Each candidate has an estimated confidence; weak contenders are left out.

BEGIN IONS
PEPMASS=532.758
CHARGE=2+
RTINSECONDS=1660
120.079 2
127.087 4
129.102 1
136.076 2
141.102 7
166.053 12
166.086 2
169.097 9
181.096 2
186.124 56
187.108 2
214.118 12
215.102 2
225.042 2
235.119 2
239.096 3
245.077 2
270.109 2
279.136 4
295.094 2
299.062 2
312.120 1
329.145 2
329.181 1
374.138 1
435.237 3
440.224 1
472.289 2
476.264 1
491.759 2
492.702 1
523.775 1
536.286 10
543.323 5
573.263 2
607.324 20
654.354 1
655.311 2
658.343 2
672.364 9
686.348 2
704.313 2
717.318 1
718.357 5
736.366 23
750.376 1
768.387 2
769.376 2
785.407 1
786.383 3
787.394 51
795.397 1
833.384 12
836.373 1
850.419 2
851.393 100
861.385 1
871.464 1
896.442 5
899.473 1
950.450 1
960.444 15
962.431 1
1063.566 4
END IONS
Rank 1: NVDEATRLM[+15.9949], firm, 99%
Elemental formula: C42H73N13O17S
Theoretical neutral mass: 1063.4968 Da
Bonds covered: 7 of 8
Protein: Ribosomal biogenesis factor (RBIS, Q8N0T1)
Location: 89-97
Taxon: Homo sapiens
Precursor neutral mass: 1063.501 Da
Residues whose order the peaks leave open: N1-V2
Ion assignments:
y1 166.05
y2 279.14
y3 435.24
y4 536.29
y5 607.32
y6 736.37
y7 851.39
b2 214.12
b3 329.15
y4-64 472.29
y5-64 543.32
y6-64 672.36
y6-18 718.36
y7-64 787.39
y7-18 833.38
b3-17 312.12
a2 186.12
internal VD-28 187.11
internal VD 215.10
internal DE 245.08

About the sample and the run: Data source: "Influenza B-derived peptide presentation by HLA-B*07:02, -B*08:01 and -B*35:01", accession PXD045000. Sample species: Homo sapiens. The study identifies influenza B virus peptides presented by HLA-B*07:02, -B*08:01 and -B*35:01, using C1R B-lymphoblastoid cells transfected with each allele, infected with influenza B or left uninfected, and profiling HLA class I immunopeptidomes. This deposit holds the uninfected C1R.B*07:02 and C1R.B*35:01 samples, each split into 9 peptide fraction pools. The sample: strain: C1R.B*35:01; material: B-lymphoblastoid cells; genotype: transfected with HLA-B*35:01; treatment: uninfected; extract: HLA class I peptides immunopurified with W6/32 antibody; fraction: pool 5. Undigested sample; no protease applied. Instrument for these spectra: Q Exactive.